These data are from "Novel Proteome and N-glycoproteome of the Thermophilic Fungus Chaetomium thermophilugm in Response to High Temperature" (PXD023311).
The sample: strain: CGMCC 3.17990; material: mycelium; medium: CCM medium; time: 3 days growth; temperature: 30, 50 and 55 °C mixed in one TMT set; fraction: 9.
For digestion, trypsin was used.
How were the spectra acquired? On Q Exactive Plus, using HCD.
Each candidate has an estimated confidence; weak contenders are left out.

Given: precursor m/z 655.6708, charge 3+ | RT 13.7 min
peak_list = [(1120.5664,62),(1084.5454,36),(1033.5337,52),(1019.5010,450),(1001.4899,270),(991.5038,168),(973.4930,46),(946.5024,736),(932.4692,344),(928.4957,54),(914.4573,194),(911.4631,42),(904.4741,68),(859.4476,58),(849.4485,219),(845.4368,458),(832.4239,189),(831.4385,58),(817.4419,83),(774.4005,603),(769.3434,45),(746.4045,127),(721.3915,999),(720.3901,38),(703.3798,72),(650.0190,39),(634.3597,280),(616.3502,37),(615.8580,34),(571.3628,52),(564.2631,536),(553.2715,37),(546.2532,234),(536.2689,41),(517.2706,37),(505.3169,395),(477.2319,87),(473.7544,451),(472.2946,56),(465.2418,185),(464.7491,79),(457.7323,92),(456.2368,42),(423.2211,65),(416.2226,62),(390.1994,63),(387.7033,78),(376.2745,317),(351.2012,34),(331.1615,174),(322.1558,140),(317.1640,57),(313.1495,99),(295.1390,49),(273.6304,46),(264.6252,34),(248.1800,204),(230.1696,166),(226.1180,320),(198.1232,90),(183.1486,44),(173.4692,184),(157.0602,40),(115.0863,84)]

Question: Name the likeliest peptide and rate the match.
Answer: (+229.16)-C(+57.02)SSPLASSPQSEEK(+229.16)
Confidence: very high, 99%
Not ruled out: none close

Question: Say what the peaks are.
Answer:
721.3915 y4
946.5024 y6
774.4005 b5
564.2631 b3
845.4368 b6
473.7544 y6++
1019.5010 b8
505.3169 y2
932.4692 b7
226.1180 int PQ
376.2745 y1
634.3597 y3
1001.4899 b8-H2O
546.2532 b3-H2O
849.4485 y5
914.4573 b7-H2O
832.4239 y5-NH3
465.2418 y6-NH3++
991.5038 a8
230.1696 cleaved tag
746.4045 a5
313.1495 int SPQ
198.1232 int PQ-CO
477.2319 b2
817.4419 a6
464.7491 y6-H2O++
703.3798 y4-H2O
904.4741 a7
390.1994 b1
1120.5664 y8
416.2226 y5-H2O++
831.4385 y5-H2O
928.4957 y6-H2O
1033.5337 y7
295.1390 int SPQ-H2O
536.2689 a3
517.2706 y7++
616.3502 y3-H2O